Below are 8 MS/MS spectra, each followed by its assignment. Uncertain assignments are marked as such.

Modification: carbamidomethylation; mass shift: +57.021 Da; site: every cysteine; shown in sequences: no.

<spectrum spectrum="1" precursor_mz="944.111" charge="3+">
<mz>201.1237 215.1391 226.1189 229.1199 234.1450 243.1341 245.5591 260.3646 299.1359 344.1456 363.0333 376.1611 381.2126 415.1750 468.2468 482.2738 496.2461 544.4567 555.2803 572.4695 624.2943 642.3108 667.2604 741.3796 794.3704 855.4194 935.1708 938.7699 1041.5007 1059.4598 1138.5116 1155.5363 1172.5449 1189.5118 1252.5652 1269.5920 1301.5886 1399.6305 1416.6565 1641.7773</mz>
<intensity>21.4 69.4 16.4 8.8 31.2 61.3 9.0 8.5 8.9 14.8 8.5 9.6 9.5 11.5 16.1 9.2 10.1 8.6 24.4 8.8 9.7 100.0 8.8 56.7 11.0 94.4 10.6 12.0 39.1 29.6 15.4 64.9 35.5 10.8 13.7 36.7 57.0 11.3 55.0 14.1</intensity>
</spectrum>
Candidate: IEEDDNTNKIEIFNNWNVSSSFSK (confidence 0.99)
Mods: none
Elemental formula: C123H184N32O45
Source protein: Altered inheritance of mitochondria protein 21 (AIM21, P40563)
Residues the ladder does not order: I1-E2, E3-K9, S23-K24
Fragment ions:
ion	m/z
y(2)	234.1450
y(3)	381.2126
y(4)	468.2468
y(5)	555.2803
y(6)	642.3108
y(7)	741.3796
y(8)	855.4194
y(9)	1041.5007
y(10)	1155.5363
y(11)	1269.5920
y(12)	1416.6565
b(2)	243.1341
b(9)	1059.4598
b(10)	1172.5449
b(11)	1301.5886
y(6)-H2O	624.2943
y(11)-NH3	1252.5652
y(12)-NH3	1399.6305
a(2)	215.1391
int FNN	376.1611
int NNW	415.1750

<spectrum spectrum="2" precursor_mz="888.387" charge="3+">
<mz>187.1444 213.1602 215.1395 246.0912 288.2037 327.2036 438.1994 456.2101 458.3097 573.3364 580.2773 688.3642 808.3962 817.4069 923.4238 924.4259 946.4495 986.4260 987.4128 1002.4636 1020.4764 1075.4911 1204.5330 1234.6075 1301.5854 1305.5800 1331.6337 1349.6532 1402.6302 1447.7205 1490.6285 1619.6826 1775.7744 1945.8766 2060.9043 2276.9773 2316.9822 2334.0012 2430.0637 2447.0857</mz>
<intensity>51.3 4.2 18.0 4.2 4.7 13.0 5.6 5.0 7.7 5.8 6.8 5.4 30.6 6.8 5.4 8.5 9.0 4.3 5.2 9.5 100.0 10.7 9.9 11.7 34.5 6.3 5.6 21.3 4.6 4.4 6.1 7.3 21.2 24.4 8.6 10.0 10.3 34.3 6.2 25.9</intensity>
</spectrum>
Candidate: ANGAEENSVDLEETEEEEDDGLIR (confidence 0.90)
Mods: none
Elemental formula: C106H167N29O51
Source protein: Ribosome biogenesis protein RLP7 (RLP7, P40693)
Residues the ladder does not order: A1-D10, L11-E13, G21-L22, I23-R24
Fragment ions:
ion	m/z
y(2)	288.2037
y(4)	458.3097
y(5)	573.3364
y(6)	688.3642
y(7)	817.4069
y(8)	946.4495
y(9)	1075.4911
y(10)	1204.5330
y(11)	1305.5800
b(10)	987.4128

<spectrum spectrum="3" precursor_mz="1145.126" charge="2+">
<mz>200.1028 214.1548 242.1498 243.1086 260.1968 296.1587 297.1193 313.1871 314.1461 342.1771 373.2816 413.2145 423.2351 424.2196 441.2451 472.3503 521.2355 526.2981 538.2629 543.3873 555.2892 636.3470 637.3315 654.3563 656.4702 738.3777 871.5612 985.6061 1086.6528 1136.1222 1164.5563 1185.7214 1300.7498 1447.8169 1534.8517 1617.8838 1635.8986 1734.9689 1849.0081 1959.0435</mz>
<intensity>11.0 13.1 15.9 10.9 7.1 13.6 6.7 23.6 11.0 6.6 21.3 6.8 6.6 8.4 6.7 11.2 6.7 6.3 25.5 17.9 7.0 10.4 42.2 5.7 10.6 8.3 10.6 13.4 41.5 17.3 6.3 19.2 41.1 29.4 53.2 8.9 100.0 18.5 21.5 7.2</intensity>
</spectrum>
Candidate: QLAQNVTSFDVTNSQLAVLLK (confidence 0.99)
Mods: none
Elemental formula: C101H169N27O33
Source protein: Nucleoporin NUP159 (NUP159, P40477)
Residues the ladder does not order: Q1-L2, S14-Q15, L20-K21
Fragment ions:
ion	m/z
y(2)	260.1968
y(3)	373.2816
y(4)	472.3503
y(5)	543.3873
y(6)	656.4702
y(8)	871.5612
y(9)	985.6061
y(10)	1086.6528
y(11)	1185.7214
y(12)	1300.7498
y(13)	1447.8169
y(14)	1534.8517
y(15)	1635.8986
y(16)	1734.9689
y(17)	1849.0081
b(2)	242.1498
b(3)	313.1871
b(4)	441.2451
b(5)	555.2892
b(6)	654.3563
y(15)-H2O	1617.8838
y(18)-H2O	1959.0435
b(3)-NH3	296.1587
b(4)-H2O	423.2351
b(4)-NH3	424.2196
b(5)-NH3	538.2629
b(6)-H2O	636.3470
b(6)-NH3	637.3315
b(7)-NH3	738.3777
a(2)	214.1548
prec-H2O++	1136.1222
int AQ	200.1028
int QN	243.1086
int AQN	314.1461
int QNV	342.1771
int AQNV	413.2145

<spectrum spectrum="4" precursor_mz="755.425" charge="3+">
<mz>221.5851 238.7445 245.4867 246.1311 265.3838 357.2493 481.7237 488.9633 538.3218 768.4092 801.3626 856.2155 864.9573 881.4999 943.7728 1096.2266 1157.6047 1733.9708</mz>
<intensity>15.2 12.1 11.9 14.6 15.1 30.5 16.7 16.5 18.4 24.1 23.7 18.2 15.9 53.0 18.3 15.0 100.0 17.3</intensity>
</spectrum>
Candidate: ELDPISLILIPGETMWVPIK (confidence 0.60); or another sequence or form (confidence 0.40)
Fragment ions:
ion	m/z
y(3)	357.2493
y(10)	1157.6047
b(7)	768.4092
b(8)	881.4999

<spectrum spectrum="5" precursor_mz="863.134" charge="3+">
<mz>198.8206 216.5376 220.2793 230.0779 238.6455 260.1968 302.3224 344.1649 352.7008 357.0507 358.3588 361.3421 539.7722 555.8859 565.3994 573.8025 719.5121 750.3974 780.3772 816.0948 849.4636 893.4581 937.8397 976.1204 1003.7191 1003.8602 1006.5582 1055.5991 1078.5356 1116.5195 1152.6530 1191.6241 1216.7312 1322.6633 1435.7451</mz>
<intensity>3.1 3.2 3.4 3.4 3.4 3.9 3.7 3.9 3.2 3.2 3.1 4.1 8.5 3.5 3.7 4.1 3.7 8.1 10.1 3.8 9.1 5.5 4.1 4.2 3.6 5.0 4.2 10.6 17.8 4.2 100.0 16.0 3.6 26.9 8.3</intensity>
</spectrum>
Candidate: LAHISPMVNDLMIPPELIDDIIK (confidence 0.90)
Mods: none
Elemental formula: C117H195N27O34S2
Source protein: Vacuolar protein sorting-associated protein 52 (VPS52, P39904)
Residues the ladder does not order: L1-M7, N9-D10, P15-I21, I22-K23
Fragment ions:
ion	m/z
y(2)	260.1968
y(9)	1055.5991
y(10)	1152.6530
b(7)	750.3974
b(8)	849.4636
b(10)	1078.5356
b(10)++	539.7722
b(11)	1191.6241
b(12)	1322.6633
b(13)	1435.7451
int ND	230.0779

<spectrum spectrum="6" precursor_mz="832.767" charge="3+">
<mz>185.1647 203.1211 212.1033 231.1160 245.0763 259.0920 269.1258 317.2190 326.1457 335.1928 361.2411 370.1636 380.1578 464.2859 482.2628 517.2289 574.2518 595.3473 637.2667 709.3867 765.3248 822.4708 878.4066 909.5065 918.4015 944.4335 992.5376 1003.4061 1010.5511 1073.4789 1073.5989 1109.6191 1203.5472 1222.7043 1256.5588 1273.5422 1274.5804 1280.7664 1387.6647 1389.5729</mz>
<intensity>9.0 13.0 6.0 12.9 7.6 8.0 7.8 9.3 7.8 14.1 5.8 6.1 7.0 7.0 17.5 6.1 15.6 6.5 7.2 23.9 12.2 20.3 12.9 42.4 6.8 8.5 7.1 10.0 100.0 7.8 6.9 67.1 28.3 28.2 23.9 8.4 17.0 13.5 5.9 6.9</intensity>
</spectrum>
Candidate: VMENYQLGPNGAIVTSLNLFSTK (confidence 0.99)
Mods: none
Elemental formula: C111H178N28O35S
Source protein: GPN-loop GTPase 1 (NPA3, P47122)
Residues the ladder does not order: V1-M2, E3-Y5, G8-G11, S21-K23
Fragment ions:
ion	m/z
y(3)	335.1928
y(4)	482.2628
y(5)	595.3473
y(6)	709.3867
y(7)	822.4708
y(8)	909.5065
y(9)	1010.5511
y(10)	1109.6191
y(11)	1222.7043
b(2)	231.1160
b(5)	637.2667
b(6)	765.3248
b(7)	878.4066
b(11)	1203.5472
b(12)	1274.5804
b(13)	1387.6647
y(9)-H2O	992.5376
b(8)-NH3	918.4015
a(2)	203.1211
int PN	212.1033
int GPN	269.1258
int GPNG	326.1457

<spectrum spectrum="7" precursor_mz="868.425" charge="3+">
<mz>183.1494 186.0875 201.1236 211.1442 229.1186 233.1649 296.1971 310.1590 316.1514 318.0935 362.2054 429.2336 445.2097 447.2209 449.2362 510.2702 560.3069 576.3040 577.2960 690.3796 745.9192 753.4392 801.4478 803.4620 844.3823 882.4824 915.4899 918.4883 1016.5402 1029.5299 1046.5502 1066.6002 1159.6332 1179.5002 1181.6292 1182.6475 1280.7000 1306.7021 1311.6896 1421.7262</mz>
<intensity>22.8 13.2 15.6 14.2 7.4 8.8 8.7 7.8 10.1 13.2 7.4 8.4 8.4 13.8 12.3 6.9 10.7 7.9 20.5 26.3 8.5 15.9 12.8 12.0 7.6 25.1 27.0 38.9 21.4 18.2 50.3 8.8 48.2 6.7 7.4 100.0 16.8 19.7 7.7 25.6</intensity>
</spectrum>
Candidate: SDDLEATWNFIEPGINQILGNEK (confidence 0.90)
Mods: none
Elemental formula: C115H175N29O40
Source protein: Cell division control protein 53 (CDC53, Q12018)
Residues the ladder does not order: S1-D3, L4-F10, P13-I15, Q17-I18, G20-K23
Fragment ions:
ion	m/z
y(4)	447.2209
y(5)	560.3069
y(7)	801.4478
y(8)	915.4899
y(11)	1182.6475
y(12)	1311.6896
b(3)	318.0935
b(10)	1179.5002
int PGINQ	510.2702

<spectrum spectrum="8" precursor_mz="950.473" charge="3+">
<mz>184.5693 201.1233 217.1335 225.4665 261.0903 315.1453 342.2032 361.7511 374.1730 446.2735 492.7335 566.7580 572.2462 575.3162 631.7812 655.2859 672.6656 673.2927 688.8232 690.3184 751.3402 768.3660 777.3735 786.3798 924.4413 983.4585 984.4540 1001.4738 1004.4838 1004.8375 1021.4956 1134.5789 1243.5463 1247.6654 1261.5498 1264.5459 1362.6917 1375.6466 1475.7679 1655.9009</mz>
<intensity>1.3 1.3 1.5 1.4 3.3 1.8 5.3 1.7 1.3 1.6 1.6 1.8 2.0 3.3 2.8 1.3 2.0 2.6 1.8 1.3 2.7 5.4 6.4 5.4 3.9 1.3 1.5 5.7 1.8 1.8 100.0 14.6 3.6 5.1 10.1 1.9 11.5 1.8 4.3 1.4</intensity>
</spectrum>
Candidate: QWQETLSQMELLDLLPFSDELSAR (confidence 0.99)
Mods: none
Elemental formula: C126H197N31O42S
Source protein: Nucleoporin NIC96 (NIC96, P34077)
Residues the ladder does not order: Q1-W2, Q3-E4, S7-Q8, M9-E10, S18-D19, L21-R24
Fragment ions:
ion	m/z
y(4)	446.2735
y(5)	575.3162
y(7)	777.3735
y(8)	924.4413
y(9)	1021.4956
y(10)	1134.5789
y(11)	1247.6654
y(12)	1362.6917
y(13)	1475.7679
b(2)	315.1453
b(4)	572.2462
b(5)	673.2927
b(6)	786.3798
b(8)	1001.4738
b(10)	1261.5498
b(5)-H2O	655.2859
b(6)-H2O	768.3660
b(8)-H2O	983.4585
b(10)-H2O	1243.5463
int LS	201.1233
int ME	261.0903
int LLD	342.2032
int MEL	374.1730
b(8)-H2O iso1	984.4540

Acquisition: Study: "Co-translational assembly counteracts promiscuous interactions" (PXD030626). organism=Saccharomyces cerevisiae. The study asks whether structural motifs in yeast nucleoporins drive co-translational assembly of nuclear pore subcomplexes. Quantitative mass spectrometry of StrepII-tagged Nsp1 pull-downs compared complex composition between Nup57 wild-type and Nup57 mutant strains (alpha-beta domain deletion and CCS1 chimeras with Nup82). The peptides result from digestion with trypsin. What were the spectra measured on? Orbitrap Fusion Lumos. Fragment m/z values are singly charged equivalents where a charge could be assigned, and as recorded otherwise.